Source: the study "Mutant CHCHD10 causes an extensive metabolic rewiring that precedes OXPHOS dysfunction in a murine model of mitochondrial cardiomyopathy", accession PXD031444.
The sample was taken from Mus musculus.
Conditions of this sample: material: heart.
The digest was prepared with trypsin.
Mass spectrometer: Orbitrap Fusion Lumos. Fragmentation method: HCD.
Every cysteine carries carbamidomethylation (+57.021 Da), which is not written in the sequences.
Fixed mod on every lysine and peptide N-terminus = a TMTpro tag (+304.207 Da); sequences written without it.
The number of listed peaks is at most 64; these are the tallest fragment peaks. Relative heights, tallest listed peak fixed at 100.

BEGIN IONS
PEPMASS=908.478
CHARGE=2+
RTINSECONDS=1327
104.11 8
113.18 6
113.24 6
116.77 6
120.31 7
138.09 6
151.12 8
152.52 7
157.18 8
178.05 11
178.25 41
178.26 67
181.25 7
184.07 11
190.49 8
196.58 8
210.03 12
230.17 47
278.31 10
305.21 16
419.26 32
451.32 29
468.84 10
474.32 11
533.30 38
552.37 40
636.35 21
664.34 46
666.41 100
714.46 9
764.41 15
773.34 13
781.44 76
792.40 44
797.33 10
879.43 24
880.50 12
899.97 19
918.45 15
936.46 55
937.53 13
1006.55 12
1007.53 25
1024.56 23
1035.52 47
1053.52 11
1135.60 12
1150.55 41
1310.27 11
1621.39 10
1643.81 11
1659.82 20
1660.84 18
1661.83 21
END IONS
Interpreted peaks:
m/z 451.32: y1 +K
m/z 552.37: y2 +T
m/z 666.41: y3 +N
m/z 781.44: y4 +N[Deamidated]
m/z 880.50: y5 +V
m/z 937.53: y6 +G
m/z 1024.56: y7 +S
m/z 419.26: b1 +N
m/z 533.30: b2 +N
m/z 664.34: b3 +M
m/z 792.40: b4 +Q
m/z 879.43: b5 +S
m/z 936.46: b6 +G
m/z 1035.52: b7 +V
m/z 1150.55: b8 +N[Deamidated]
m/z 764.41: y4-NH3
m/z 1006.55: y7-H2O
m/z 1007.53: y7-NH3
m/z 1135.60: y8-NH3
m/z 918.45: b6-H2O
m/z 636.35: a3
m/z 899.97: p-NH3^2+
m/z 305.21: whole tag
Top hit: NNMQSGVN[Deamidated]NTK
Confidence: secure
Modifications: deamidation on N8
Formula: C62[13C]14H128N18[15N]4O26S
Theoretical neutral mass: 1814.9442 Da
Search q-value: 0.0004
Source protein: NADH dehydrogenase [ubiquinone] iron-sulfur protein 4, mitochondrial (Ndufs4, Q9CXZ1)
Position in protein: 85-95
Protein's organism: Mus musculus
Measured neutral mass: 1814.941 Da